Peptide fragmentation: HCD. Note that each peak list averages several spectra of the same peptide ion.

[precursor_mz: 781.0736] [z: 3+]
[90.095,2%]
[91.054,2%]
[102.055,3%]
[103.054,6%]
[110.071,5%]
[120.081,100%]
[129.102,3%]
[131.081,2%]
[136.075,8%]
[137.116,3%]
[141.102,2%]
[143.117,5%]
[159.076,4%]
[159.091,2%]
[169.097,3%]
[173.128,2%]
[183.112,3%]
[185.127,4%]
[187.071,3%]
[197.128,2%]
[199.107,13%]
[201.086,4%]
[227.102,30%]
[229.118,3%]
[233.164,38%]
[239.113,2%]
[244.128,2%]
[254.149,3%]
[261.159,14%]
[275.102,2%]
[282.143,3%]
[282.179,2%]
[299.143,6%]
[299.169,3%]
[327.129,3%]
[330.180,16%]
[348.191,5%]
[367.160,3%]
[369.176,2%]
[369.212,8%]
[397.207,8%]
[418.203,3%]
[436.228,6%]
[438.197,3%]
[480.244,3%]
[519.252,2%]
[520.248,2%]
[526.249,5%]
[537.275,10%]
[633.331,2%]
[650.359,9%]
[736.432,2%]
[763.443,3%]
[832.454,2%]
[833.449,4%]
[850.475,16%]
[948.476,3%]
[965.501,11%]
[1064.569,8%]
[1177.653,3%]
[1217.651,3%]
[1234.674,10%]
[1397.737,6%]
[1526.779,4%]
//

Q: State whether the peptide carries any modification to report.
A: Yes, this peptide carries a heavy SILAC label on R20.

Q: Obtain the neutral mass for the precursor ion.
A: Neutral mass = 3 × (m/z − 1.00728) = 2340.199 Da.

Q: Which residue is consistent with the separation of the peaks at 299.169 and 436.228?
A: For a gap of 137.059, the match is histidine (H), with residue mass 137.059.

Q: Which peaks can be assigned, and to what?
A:
y2	299.169
y3	436.228
y4	537.275
y5	650.359
y6	763.443
y7	850.475
y8	965.501
y9	1064.569
y10	1177.653
y11	1234.674
y12	1397.737
y13	1526.779
b2	261.159
b3	348.191
y2-NH3	282.143
y4-NH3	520.248
y5-NH3	633.331
y7-NH3	833.449
y8-NH3	948.476
y11-NH3	1217.651
b3-H2O	330.180
a2	233.164
internal SA-CO	131.081
internal AP-CO	141.102
internal SA	159.076
internal AP	169.097
internal PE-CO	199.107
internal EA	201.086
internal PE	227.102
internal VE	229.118
internal TH	239.113
internal APEA	369.176
internal LSAP	369.212
internal PEAV	397.207
internal PEAVE	526.249
immonium E	102.055
immonium H	110.071
immonium F	120.081
immonium Y	136.075

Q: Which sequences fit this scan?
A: FLSAPEAVEYGLVDSILTHR(+10.01)N, 99%

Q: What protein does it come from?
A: ATP-dependent Clp protease proteolytic subunit (clpP, P0A6G7), residues 187 to 207.

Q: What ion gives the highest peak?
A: m/z 120.081 = immonium F; the immonium ion of phenylalanine.

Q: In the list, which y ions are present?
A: y2, y3, y4, y5, y6, y7, y8, y9, y10, y11, y12 and y13.